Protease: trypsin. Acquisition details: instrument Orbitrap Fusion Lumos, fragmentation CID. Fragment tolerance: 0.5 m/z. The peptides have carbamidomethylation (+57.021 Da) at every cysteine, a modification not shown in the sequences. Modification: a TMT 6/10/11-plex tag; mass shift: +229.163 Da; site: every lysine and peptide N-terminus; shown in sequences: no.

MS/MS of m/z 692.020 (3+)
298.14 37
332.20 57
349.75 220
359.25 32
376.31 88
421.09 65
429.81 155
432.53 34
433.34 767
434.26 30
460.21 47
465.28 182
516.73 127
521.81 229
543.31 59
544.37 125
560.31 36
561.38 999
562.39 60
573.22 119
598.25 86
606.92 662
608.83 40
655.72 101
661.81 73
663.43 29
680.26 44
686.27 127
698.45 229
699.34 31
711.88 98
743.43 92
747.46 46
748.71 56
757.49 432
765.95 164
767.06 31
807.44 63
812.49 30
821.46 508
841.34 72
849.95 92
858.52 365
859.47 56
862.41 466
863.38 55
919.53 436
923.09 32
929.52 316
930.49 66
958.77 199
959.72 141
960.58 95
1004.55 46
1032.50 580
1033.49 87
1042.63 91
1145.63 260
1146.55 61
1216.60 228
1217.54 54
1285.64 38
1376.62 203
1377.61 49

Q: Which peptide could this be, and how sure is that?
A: ESDWDGIIACHQGK
Certainty: 0.99

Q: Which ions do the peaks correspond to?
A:
y4++: 349.75
b1+: 359.25
y1+: 376.31
y5++: 429.81
y2+: 433.34
y2+ 13C: 434.26
y6++: 465.28
b7++: 516.73
y7++: 521.81
y3-NH3+: 544.37
y3+: 561.38
y3+ 13C: 562.39
b8++: 573.22
y9++: 606.92
b9++: 608.83
precursor-H2O+++: 686.27
y4+: 698.45
y4+ 13C: 699.34
b4+: 747.46
b11++ or y11++: 757.49
b12-H2O++: 812.49
b12++: 821.46
y5+: 858.52
y5+ 13C: 859.47
b5+: 862.41
b5+ 13C: 863.38
b6+: 919.53
y6+: 929.52
y6+ 13C: 930.49
b7+: 1032.50
b7+ 13C: 1033.49
y7+: 1042.63
b8+: 1145.63
b8+ 13C: 1146.55
b9+: 1216.60
b9+ 13C: 1217.54
b10+: 1376.62
b10+ 13C: 1377.61

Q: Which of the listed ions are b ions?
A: b1, b4, b5, b6, b7, b8, b9, b10 and b12.

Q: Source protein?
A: WD repeat-containing protein 36 (WDR36, Q8NI36), residues 398 to 411.

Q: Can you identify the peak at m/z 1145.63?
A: m/z 1145.63, ion b8+, the first 8 residues (ESDWDGII), charge 1+.